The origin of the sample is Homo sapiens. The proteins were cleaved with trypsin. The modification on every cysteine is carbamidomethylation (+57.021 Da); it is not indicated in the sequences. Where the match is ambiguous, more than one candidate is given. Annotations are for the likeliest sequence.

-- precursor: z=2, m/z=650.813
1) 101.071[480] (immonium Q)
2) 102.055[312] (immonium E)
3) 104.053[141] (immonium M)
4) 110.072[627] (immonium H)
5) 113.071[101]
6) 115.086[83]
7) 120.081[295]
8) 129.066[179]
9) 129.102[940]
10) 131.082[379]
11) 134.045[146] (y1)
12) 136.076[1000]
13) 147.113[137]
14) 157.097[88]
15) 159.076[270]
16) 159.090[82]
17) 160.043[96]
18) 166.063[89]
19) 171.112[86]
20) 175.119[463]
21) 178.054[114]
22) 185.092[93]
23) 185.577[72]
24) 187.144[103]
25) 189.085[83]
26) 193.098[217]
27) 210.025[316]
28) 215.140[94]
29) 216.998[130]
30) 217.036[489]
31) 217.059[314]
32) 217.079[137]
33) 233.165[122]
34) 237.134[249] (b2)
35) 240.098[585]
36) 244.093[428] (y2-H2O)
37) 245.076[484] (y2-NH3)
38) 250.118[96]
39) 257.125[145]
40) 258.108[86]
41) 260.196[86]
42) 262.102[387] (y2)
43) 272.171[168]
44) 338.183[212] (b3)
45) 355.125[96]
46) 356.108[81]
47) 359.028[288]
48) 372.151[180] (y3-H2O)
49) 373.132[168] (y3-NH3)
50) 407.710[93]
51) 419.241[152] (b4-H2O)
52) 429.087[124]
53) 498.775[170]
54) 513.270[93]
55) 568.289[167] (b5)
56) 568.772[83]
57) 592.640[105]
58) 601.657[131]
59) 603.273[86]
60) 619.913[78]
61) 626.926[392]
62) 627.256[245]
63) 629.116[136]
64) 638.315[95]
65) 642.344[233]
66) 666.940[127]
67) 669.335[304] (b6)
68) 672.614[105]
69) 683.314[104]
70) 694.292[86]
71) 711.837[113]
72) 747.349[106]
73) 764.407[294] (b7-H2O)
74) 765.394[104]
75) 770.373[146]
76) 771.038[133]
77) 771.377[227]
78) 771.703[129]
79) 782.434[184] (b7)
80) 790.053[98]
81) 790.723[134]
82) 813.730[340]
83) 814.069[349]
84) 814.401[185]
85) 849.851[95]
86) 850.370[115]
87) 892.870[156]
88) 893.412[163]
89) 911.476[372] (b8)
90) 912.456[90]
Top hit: VHTVMTLEQQD (high, 99%)
PTMs: none
Molecular formula: C54H89N15O20S
Monoisotopic mass: 1299.6129 Da
Bonds covered: 8 of 10
Protein: Interleukin enhancer-binding factor 2 (ILF2, Q12905)
Precursor neutral mass: 1299.611 Da
Order not shown by the fragments: V1-H2, V4-M5